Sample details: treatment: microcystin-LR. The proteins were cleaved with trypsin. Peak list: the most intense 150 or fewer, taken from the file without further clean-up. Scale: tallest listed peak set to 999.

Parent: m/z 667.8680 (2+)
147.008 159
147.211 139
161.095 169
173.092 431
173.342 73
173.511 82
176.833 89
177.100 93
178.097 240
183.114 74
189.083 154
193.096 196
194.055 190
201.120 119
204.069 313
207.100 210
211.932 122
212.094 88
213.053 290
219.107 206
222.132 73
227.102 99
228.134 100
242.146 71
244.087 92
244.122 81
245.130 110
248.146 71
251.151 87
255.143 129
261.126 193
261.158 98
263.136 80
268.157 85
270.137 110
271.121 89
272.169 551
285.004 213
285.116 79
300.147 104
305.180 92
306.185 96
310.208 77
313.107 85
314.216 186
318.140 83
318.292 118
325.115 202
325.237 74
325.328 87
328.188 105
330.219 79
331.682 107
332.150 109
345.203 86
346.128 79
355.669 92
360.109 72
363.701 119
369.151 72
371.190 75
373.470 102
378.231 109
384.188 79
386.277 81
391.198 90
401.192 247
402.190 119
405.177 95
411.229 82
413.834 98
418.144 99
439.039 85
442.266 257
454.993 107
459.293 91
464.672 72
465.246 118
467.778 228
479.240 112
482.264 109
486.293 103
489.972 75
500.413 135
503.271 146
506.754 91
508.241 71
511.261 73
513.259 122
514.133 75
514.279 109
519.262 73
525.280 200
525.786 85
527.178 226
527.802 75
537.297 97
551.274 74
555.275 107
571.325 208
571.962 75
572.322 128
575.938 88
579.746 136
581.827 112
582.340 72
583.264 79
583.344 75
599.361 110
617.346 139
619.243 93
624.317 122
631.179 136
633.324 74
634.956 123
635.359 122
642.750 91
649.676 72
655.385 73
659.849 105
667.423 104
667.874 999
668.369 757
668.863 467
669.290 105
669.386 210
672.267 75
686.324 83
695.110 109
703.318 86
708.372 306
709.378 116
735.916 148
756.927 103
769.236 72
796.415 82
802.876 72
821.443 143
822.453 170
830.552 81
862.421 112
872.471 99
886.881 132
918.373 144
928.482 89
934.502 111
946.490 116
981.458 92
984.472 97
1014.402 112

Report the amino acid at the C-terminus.
Arginine, written R.

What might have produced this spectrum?
TALDILHAEVPR
Confidence: very high

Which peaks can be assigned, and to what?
{"173.092": "b2", "255.143": "y2-NH3", "268.157": "b3-H2O", "272.169": "y2", "401.192": "b4", "402.190": "b4 M+1", "411.229": "y7++", "467.778": "y8++", "482.264": "y4-H2O", "486.293": "a5", "514.279": "b5", "525.280": "y9++", "525.786": "y9++ M+1", "571.325": "y5", "572.322": "y5 M+1", "581.827": "y10++", "617.346": "y11++", "667.874": "precursor++", "668.369": "precursor++ M+1", "668.863": "precursor++ M+2", "708.372": "y6", "709.378": "y6 M+1", "821.443": "y7", "934.502": "y8", "946.490": "b9-H2O"}

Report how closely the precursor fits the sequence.
A theoretical m/z of 667.8750 puts the error at -10.4 ppm.

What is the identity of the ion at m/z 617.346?
m/z 617.346 is assigned as y11++, that is, the last 11 residues (ALDILHAEVPR), charge 2+.